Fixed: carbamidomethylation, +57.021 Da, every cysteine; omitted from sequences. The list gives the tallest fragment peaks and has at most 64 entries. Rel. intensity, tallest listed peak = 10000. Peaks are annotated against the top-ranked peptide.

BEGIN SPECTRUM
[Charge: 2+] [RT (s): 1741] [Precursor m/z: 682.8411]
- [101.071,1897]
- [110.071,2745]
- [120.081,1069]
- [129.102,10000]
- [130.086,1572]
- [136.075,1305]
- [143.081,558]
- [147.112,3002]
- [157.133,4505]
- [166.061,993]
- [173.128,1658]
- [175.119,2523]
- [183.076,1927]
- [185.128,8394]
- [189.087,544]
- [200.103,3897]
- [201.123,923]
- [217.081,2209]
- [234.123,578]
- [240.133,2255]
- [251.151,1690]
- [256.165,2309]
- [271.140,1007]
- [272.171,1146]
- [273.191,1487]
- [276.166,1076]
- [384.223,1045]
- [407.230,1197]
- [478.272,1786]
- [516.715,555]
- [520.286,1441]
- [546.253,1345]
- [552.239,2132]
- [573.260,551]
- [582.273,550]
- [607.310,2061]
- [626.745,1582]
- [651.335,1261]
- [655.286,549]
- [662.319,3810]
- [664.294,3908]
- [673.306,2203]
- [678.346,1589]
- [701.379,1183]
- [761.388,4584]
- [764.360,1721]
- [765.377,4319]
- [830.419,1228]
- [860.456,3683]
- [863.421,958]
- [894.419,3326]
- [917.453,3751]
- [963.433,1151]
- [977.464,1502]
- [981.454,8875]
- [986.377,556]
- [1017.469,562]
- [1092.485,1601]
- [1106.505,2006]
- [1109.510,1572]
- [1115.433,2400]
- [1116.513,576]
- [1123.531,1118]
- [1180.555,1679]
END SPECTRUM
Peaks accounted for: y1-H2O 129.102, y9 981.454, b2 185.128, a2 157.133, y7 765.377, y9-CH4SO 917.453, y8 894.419, y1 147.112, b3 256.165, y5 607.310, immonium Q 101.071, y4 478.272, y11 1180.555, y10-NH3 1092.485, y6 678.346, y1-NH3 130.086, y10 1109.510, y10-H2O++ 546.253, y8-CH4SO 830.419, y3 407.230, y7-CH4SO 701.379, y9-H2O 963.433, b4 384.223, AAQ internal 271.140
Shortlist:
* LAAQSESAEAM[+15.9949]LK [confident, 99%]
Monoisotopic mass: 1363.6653 Da; Mass error: +1.7 ppm; Matched intensity: 51%; Cleavages seen: 10 of 12; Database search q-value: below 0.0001
Further peaks fit a co-eluting peptide: EKENVEDTFPR, 2+, precursor 682.33. Ions: y1 175.119, y2 272.171, y4 520.286, y6 764.360, y7 863.421, y8 977.464, y9 1106.505

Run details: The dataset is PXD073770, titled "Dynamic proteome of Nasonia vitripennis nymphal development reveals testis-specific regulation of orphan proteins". Sample organism: Nasonia vitripennis. The digest was prepared with trypsin. The peptides were measured on Q Exactive HF.